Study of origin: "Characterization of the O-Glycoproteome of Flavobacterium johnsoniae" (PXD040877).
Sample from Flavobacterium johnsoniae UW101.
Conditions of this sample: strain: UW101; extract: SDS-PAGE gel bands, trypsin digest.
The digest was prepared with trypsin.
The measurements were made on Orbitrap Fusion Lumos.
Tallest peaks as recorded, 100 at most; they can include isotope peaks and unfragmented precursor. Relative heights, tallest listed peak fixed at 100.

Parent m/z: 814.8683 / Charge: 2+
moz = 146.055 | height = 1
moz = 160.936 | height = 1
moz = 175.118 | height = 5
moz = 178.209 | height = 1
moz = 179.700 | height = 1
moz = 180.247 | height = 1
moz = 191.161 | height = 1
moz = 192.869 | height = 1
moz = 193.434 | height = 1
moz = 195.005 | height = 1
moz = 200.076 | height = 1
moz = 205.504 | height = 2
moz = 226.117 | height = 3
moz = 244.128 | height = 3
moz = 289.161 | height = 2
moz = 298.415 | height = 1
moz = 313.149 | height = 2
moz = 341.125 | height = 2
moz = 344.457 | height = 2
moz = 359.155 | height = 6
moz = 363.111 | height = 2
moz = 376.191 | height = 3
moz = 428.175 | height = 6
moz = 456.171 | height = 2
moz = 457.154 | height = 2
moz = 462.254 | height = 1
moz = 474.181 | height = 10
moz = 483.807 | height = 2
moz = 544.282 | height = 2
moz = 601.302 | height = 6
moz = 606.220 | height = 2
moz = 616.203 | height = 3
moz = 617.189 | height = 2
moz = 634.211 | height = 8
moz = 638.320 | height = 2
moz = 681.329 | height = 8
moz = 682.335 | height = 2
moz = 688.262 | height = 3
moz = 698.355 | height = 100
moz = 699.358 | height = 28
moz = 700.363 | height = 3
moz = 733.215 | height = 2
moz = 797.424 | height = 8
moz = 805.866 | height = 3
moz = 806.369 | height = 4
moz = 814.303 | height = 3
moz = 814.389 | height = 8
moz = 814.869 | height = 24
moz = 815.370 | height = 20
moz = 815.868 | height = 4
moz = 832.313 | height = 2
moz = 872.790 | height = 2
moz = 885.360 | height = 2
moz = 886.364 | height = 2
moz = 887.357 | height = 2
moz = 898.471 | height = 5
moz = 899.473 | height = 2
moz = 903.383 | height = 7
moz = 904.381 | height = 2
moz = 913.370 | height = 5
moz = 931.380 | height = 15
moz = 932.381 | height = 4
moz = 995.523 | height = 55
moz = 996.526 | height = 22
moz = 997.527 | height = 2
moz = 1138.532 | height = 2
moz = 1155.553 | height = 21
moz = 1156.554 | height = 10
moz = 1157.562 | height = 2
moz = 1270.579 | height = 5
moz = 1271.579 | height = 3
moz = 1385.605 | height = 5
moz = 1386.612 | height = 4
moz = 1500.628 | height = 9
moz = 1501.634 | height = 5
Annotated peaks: 175.118 = y1 +R, 289.161 = y2 +N, 376.191 = y3 +S, 544.282 = y5 +PA, 601.302 = y6 +G, 698.355 = y7 +P, 797.424 = y8 +V, 898.471 = y9 +T, 995.523 = y10 +P, 1155.553 = y11 +C[+57.0215], 1270.579 = y12 +D, 1385.605 = y13 +D, 1500.628 = y14 +D, 244.128 = b2 +KD, 359.155 = b3 +D, 474.181 = b4 +D, 634.211 = b5 +C[+57.0215], 832.313 = b7 +PT, 931.380 = b8 +V, 681.329 = y7-NH3, 1138.532 = y11-NH3, 226.117 = b2-H2O, 456.171 = b4-H2O, 457.154 = b4-NH3, 616.203 = b5-H2O, 617.189 = b5-NH3, 913.370 = b8-H2O, 606.220 = a5, 903.383 = a8, 805.866 = precursor-H2O++, 814.869 = precursor++, 313.149 = int(GPAS), 682.335 = y7-NH3 isotope, 699.358 = y7 isotope, 700.363 = y7 2nd isotope, 806.369 = precursor-H2O++ isotope, 815.370 = precursor++ isotope, 815.868 = precursor++ 2nd isotope, 899.473 = y9 isotope, 904.381 = a8 isotope, 932.381 = b8 isotope, 996.526 = y10 isotope, 997.527 = y10 2nd isotope, 1156.554 = y11 isotope, 1157.562 = y11 2nd isotope, 1271.579 = y12 isotope, 1386.612 = y13 isotope, 1501.634 = y14 isotope
ID: KDDDC[+57.0215]PTVPGPASNR (0.99)
Modifications: carbamidomethylation on C5
Elemental formula: C65H105N21O26S
Theoretical neutral mass: 1627.7260 Da
Precursor error: -2.4 ppm
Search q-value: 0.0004
Protein match: OmpA/MotB domain protein (Fjoh_0697, A5FM39)
Position in protein: 339-353
Precursor neutral mass: 1627.722 Da
Specificity: one end was not made by the enzyme
Residues the ladder does not order: P11-A12